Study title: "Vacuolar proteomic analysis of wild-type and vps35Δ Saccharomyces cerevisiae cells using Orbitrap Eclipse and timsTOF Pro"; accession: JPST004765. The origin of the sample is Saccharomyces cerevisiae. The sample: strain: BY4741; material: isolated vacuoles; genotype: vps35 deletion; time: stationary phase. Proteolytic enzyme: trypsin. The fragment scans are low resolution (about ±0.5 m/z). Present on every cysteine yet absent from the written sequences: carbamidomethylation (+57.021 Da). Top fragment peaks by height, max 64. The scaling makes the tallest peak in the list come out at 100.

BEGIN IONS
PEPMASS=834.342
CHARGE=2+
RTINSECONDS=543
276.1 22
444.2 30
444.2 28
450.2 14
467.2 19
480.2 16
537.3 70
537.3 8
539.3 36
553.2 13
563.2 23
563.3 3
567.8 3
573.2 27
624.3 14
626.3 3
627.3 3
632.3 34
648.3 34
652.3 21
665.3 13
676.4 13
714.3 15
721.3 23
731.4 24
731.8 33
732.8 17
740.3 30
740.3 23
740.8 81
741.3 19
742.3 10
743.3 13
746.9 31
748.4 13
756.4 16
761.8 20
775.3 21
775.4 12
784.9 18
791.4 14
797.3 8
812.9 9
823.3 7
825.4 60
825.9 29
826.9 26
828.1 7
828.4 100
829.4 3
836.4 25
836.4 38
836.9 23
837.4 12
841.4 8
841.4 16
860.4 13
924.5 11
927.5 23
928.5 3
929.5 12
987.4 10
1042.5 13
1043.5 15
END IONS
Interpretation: TSYCNDVYQSDSTK
Est. probability: 99%
Could also be: n/a
PTMs: only the fixed ones
Formula: C68H102N18O29S
Calculated monoisotopic mass: 1666.6781 Da
Share of listed intensity explained: 25%
Protein's organism: Saccharomyces cerevisiae
Neutral mass: 1666.669 Da
Cleavage: one end was not made by the enzyme
Annotation: 450.2 [y4]; 537.3 [y5]; 626.3 [b5]; 665.3 [y6]; 740.3 [y12^2+]; 823.3 [b7-17]; 825.4 [p-18^2+]; 828.4 [y7]; 829.4 [y7 13C]; 927.5 [y8]; 928.5 [y8 13C]; 1042.5 [y9]